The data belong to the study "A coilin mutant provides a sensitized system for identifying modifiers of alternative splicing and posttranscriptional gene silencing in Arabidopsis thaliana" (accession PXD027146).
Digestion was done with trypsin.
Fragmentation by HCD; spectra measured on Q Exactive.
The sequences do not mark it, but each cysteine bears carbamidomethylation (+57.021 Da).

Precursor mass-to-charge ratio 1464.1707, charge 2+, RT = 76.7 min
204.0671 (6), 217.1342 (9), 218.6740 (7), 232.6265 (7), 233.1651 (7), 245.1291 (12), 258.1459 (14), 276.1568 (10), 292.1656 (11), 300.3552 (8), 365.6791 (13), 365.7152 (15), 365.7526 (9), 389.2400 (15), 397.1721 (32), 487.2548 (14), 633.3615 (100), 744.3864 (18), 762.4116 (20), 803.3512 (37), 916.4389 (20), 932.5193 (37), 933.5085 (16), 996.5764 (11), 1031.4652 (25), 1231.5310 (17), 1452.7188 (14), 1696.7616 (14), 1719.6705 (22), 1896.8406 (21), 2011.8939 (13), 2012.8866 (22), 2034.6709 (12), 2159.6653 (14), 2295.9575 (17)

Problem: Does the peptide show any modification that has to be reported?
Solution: Yes, this peptide has cyclisation to pyroglutamate on the N-terminus.

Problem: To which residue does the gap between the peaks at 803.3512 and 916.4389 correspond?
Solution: It works out to 113.0877, which fits leucine or isoleucine (L/I) (residue mass 113.0841).

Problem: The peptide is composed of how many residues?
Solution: A total of 25 residues.

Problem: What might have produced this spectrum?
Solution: {"(-17.03)-QGLDYKDIDAEDEEDYLGIEPFIEK": "99%"}

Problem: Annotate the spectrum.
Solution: internal PF-CO 217.13, internal PF 245.13, y2-H2O 258.15, y2 276.16, internal YK 292.17, y3 389.24, b4 397.17, internal IEPF 487.25, y5 633.36, y6-H2O 744.39, y6 762.41, b7 803.35, b8 916.44, y8 932.52, b9 1031.47, b11 1231.53, y12 1452.72, y14 1696.76, b15 1719.67, y16 1896.84, y17 2011.89, y17 iso1 2012.89

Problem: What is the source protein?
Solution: S5 DRBM domain-containing protein (At1g64880, A0A178WD24), residues 101 to 125 (not unique: other genes encoding it, 2).

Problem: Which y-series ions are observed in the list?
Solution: y2, y3, y5, y6, y8, y12, y14, y16 and y17.